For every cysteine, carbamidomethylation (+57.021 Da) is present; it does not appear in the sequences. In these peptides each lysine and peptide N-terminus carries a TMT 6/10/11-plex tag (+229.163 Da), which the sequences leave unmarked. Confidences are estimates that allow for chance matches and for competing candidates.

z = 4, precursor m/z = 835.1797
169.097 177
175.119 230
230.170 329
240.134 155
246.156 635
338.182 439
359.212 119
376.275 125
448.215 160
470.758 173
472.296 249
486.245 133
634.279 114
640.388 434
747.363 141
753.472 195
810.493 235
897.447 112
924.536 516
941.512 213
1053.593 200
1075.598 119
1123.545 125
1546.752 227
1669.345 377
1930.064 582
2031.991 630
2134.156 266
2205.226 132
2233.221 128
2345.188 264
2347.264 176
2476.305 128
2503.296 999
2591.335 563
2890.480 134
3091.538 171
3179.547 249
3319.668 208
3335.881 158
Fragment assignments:
m/z 175.119: y1
m/z 230.170: whole tag
m/z 240.134: int. PAA
m/z 338.182: y2
m/z 359.212: b1
m/z 472.296: b2
m/z 486.245: int. PPGPH
m/z 640.388: b4
m/z 753.472: b5
m/z 810.493: b6
m/z 897.447: y7
m/z 924.536: b7
m/z 1075.598: b9-17
m/z 1123.545: y9
m/z 1546.752: y14
m/z 2031.991: y19
Proposed sequence: ELPALGNPAAAAPPGPHPSPAAPEPLAYDYR with an M+1 precursor - probable
Chemical formula: C150[13C]4H231N38[15N]O44
Explained intensity: 40%

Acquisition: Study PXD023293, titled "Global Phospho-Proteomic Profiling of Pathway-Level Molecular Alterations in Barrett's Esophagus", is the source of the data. The sample material stems from Homo sapiens. Recorded for this sample: material: esophageal biopsy; multiplexed: Barrett's esophagus, paired adjacent normal and non-Barrett's control biopsies. Digest: trypsin. The mass spectrometer was Q Exactive HF-X. Peaks come from MaxQuant's processed lists, in which most multiply charged fragments are given as 1+.